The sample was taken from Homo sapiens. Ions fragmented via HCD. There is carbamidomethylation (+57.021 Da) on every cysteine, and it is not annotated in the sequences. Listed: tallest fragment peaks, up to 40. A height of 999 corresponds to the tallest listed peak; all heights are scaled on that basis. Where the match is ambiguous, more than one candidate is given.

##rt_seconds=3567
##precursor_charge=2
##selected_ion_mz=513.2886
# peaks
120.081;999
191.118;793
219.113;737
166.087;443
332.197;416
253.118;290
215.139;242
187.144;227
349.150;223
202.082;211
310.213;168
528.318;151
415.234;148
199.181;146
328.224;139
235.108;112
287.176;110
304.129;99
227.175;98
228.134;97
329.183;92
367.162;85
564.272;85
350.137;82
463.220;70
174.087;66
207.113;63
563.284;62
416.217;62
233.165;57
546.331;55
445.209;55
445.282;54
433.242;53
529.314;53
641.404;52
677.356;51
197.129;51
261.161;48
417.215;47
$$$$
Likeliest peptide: AFIITINSF (0.50); else AFIITLNSF (0.50)
Mass alone cannot separate the I and L versions.
Precursor neutral mass: 1024.563 Da
Labelled peaks for the first candidate: imm F 120.081, a(2) 191.118, b(2) 219.113, y(1) 166.087, b(3) 332.197, y(2) 253.118, int. IT 215.139, int. IT-CO 187.144, y(3)-H2O 349.150, int. NS 202.082, int. IIT-H2O 310.213, b(5)-H2O 528.318, int. II-CO 199.181, int. IIT 328.224, y(2)-H2O 235.108, int. II 227.175, int. IN 228.134, int. TIN 329.183, y(3) 367.162, y(5)-NH3 564.272, y(3)-NH3 350.137, y(4)-NH3 463.220, int. NS-CO 174.087, y(5)-H2O 563.284, int. TINS 416.217, int. FI-CO 233.165, b(5) 546.331, b(4) 445.282, b(6)-H2O 641.404, y(6)-NH3 677.356, int. IT-H2O 197.129, int. FI 261.161